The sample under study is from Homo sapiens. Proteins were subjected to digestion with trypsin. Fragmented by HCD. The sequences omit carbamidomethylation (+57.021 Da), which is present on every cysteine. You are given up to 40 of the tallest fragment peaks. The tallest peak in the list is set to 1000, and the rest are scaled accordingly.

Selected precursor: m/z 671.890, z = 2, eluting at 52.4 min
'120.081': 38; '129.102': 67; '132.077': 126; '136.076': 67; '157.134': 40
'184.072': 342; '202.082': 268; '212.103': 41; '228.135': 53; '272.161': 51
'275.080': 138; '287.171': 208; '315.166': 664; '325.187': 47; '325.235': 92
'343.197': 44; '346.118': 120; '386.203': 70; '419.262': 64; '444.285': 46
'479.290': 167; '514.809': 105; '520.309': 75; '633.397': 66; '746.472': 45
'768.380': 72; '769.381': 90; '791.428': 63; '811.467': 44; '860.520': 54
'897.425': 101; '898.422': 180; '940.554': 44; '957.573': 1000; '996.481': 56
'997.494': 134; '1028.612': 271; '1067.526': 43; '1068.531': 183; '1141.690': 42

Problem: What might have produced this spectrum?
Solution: (carb)-SALAPNLLTSGKK
ID confidence: secure, 99%

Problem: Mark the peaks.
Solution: y4 = 419.262, y5 = 520.309, y6 = 633.397, y7 = 746.472, y8 = 860.520, y9 = 957.573, y9++ = 479.290, y10 = 1028.612, y10++ = 514.809, y11 = 1141.690, b2 = 202.082, b3 = 315.166, b4 = 386.203, y1-H2O = 129.102, y9-NH3 = 940.554, b2-H2O = 184.072, a3 = 287.171, int. PN = 212.103, int. NL = 228.135, int. PNL = 325.187

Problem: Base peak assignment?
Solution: m/z 957.573 represents y9, namely the last 9 residues (PNLLTSGKK), charge 1+.

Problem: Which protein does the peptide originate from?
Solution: DNA-directed RNA polymerase I subunit RPA34 (POLR1G, O15446), residues 163 to 175.

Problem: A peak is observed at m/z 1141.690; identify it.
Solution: The peak at m/z 1141.690 is the ion y11, which here means the last 11 residues (LAPNLLTSGKK), charge 1+.